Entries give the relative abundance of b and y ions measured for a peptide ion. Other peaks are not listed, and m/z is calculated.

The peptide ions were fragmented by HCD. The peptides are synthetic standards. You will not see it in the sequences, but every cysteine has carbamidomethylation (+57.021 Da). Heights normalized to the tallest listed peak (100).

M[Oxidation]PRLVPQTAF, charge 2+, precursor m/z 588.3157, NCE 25
166.0863|16.0 y1
237.1234|17.0 y2
307.1782|1.0 b5(2+)
338.1711|6.0 y3
355.7045|3.0 b6(2+)
419.7338|20.0 b7(2+)
470.2577|45.0 b8(2+)
505.7762|16.0 b9(2+)
514.2806|3.0 b4
563.2824|33.0 y5
613.3490|100.0 b5
710.4018|1.0 b6
838.4604|28.0 b7
939.5081|20.0 b8
1010.5452|9.0 b9

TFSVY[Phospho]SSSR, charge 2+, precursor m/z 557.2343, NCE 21
249.1234|42.0 b2
336.1554|8.0 b3
349.1830|1.0 y3
389.6602|1.0 y6(2+)
433.1762|38.0 y7(2+)
435.2238|1.0 b4
436.2150|5.0 y4
506.7104|19.0 y8(2+)
678.2535|3.0 b5
679.2447|27.0 y5
778.3131|15.0 y6
865.3452|100.0 y7

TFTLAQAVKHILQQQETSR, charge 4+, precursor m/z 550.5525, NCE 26
249.1234|23.0 b2
262.1510|2.0 y2
310.6536|2.0 y5(2+)
350.1711|3.0 b3
363.1987|10.0 y3
374.6828|2.0 y6(2+)
438.7121|2.0 y7(2+)
484.6172|2.0 b13(3+)
492.2412|16.0 y4
527.3033|3.0 b14(3+)
549.3087|1.0 b10(2+)
555.9725|2.0 y14(3+)
579.6516|12.0 y15(3+)
605.8508|2.0 b11(2+)
617.3463|11.0 y16(3+)
620.2998|13.0 y5
651.0288|100.0 y17(3+)
662.3928|1.0 b12(2+)
684.3731|3.0 y11(2+)
700.0516|11.0 y18(3+)
726.4221|2.0 b13(2+)
733.9073|4.0 y12(2+)
748.3584|8.0 y6
769.4259|8.0 y13(2+)
790.4514|3.0 b14(2+)
833.4552|7.0 y14(2+)
868.9738|15.0 y15(2+)
876.4170|5.0 y7
989.5010|2.0 y8

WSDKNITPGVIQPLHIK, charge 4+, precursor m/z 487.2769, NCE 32
147.1128|15.0 y1
260.1969|10.0 y2
274.1186|3.0 b2
304.2000|10.0 y5(2+)
367.8975|9.0 y10(3+)
368.2292|8.0 y6(2+)
372.6874|2.0 b6(2+)
389.1456|2.0 b3
397.2558|22.0 y3
423.2112|7.0 b7(2+)
424.7713|2.0 y7(2+)
502.8162|2.0 y9(2+)
510.3398|6.0 y4
517.2405|4.0 b4
549.7825|4.0 b10(2+)
551.3426|48.0 y10(2+)
601.8664|2.0 y11(2+)
606.3246|1.0 b11(2+)
607.3926|100.0 y5
631.2834|12.0 b5
735.4512|8.0 y6
744.3675|15.0 b6
845.4152|10.0 b7
848.5353|19.0 y7
947.6036|3.0 y8
999.4894|7.0 b9
1004.6251|10.0 y9
1098.5579|5.0 b10
1101.6779|2.0 y10

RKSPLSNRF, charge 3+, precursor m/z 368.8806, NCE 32
166.0863|5.0 y1
186.6213|6.0 b3(2+)
235.1477|24.0 b4(2+)
285.2033|11.0 b2
291.6897|3.0 b5(2+)
322.1874|2.0 y2
367.2032|3.0 y6(2+)
372.2354|15.0 b3
436.2303|10.0 y3
523.2623|100.0 y4
636.3464|23.0 y5
733.3992|4.0 y6

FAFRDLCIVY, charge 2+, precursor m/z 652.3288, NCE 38
182.0812|37.0 y1
219.1128|11.0 b2
281.1496|19.0 y2
375.7003|2.0 b6(2+)
455.7156|3.0 b7(2+)
522.2823|5.0 b4
637.3093|20.0 b5
750.3933|32.0 b6
910.4240|100.0 b7
1023.5081|37.0 b8
1085.5448|4.0 y8
1122.5764|8.0 b9
1156.5819|2.0 y9

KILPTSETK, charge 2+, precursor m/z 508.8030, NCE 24
147.1128|6.0 y1
242.1863|19.0 b2
248.1605|29.0 y2
331.6714|1.0 y6(2+)
355.2704|34.0 b3
388.2134|4.0 y7(2+)
464.2351|2.0 y4
565.2828|3.0 y5
662.3356|100.0 y6
769.4454|26.0 b7
775.4196|97.0 y7
870.4931|6.0 b8
888.5037|63.0 y8

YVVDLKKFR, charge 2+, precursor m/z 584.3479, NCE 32
175.1190|11.0 y1
263.1390|45.0 b2
289.6923|1.0 y4(2+)
322.1874|7.0 y2
346.2343|13.0 y5(2+)
362.2074|2.0 b3
403.7478|16.0 y6(2+)
450.2823|19.0 y3
453.2820|50.0 y7(2+)
477.2344|8.0 b4
502.8162|21.0 y8(2+)
578.3773|26.0 y4
590.3184|1.0 b5
691.4614|37.0 y5
806.4883|62.0 y6
905.5567|100.0 y7
1004.6251|8.0 y8

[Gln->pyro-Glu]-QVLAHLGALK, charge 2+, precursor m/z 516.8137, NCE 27
147.1128|92.0 y1
211.1077|4.0 b2
260.1969|26.0 y2
319.7029|63.0 y6(2+)
324.1918|90.0 b3
331.2340|10.0 y3
351.7003|3.0 b7(2+)
355.2214|80.0 y7(2+)
388.2554|77.0 y4
395.2289|16.0 b4
411.7634|94.0 y8(2+)
461.2976|4.0 y9(2+)
501.3395|87.0 y5
532.2878|80.0 b5
638.3984|100.0 y6
645.3719|37.0 b6
702.3933|17.0 b7
709.4355|57.0 y7
773.4304|64.0 b8
822.5196|11.0 y8
886.5145|56.0 b9

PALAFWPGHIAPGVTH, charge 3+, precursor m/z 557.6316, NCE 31
129.0659|2.0 y2(2+)
156.0768|100.0 y1
169.0972|83.0 b2
255.6372|2.0 y5(2+)
257.1244|37.0 y2
282.1812|39.0 b3
353.2183|19.0 b4
356.1928|3.0 y3
413.2143|6.0 y4
416.2272|15.0 y8(2+)
444.7379|4.0 y9(2+)
489.2532|20.0 b9(2+)
493.2643|60.0 y10(2+)
500.2867|12.0 b5
510.2671|59.0 y5
545.7953|4.0 b10(2+)
581.3042|42.0 y6
586.3040|24.0 y11(2+)
659.8382|12.0 y12(2+)
686.3661|11.0 b6
694.3882|14.0 y7
695.3568|18.0 y13(2+)
751.8988|14.0 y14(2+)
787.4174|9.0 y15(2+)
831.4471|7.0 y8
840.4403|5.0 b8
888.4686|6.0 y9
977.4992|3.0 b9
985.5214|36.0 y10
1090.5833|2.0 b10
1161.6204|2.0 b11
1171.6007|3.0 y11

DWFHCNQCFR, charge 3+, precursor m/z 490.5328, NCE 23
175.1190|3.0 y1
302.1135|14.0 b2
322.1874|4.0 y2
430.6609|2.0 b6(2+)
482.2180|14.0 y3
494.6902|4.0 b7(2+)
511.2082|8.0 y7(2+)
584.7424|100.0 y8(2+)
610.2766|3.0 y4
884.3502|8.0 y6

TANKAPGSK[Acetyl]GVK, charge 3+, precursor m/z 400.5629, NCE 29
147.1128|15.0 y1
173.0921|21.0 b2
246.1812|2.0 y2
287.1350|1.0 b3
303.2027|12.0 y3
357.7109|25.0 y7(2+)
415.2299|3.0 b4
457.2769|7.0 y9(2+)
473.3082|8.0 y4
477.7538|2.0 b10(2+)
486.2671|12.0 b5
514.2984|13.0 y10(2+)
549.8170|10.0 y11(2+)
560.3402|8.0 y5
617.3617|22.0 y6
640.3413|1.0 b7
714.4145|100.0 y7
785.4516|32.0 y8

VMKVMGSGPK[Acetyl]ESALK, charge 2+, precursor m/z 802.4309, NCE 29
147.1128|11.0 y1
231.1162|9.0 b2
260.1969|4.0 y2
331.2340|2.0 y3
359.2112|21.0 b3
418.2660|11.0 y4
458.2795|58.0 b4
547.3086|3.0 y5
589.3200|14.0 b5
687.3765|53.0 y13(2+)
733.3735|2.0 b7
752.8967|16.0 y14(2+)
814.4669|12.0 y7
871.4883|26.0 y8
958.5204|18.0 y9
1015.5419|72.0 y10
1146.5823|100.0 y11
1245.6508|55.0 y12
1373.7457|10.0 y13

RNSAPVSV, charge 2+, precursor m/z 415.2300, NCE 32
118.0863|38.0 y1
205.1183|72.0 y2
215.1139|10.0 b4(2+)
263.6403|8.0 b5(2+)
271.1513|2.0 b2
356.6905|2.0 b7(2+)
358.1833|15.0 b3
429.2205|100.0 b4
526.2732|10.0 b5
625.3416|74.0 b6
712.3737|26.0 b7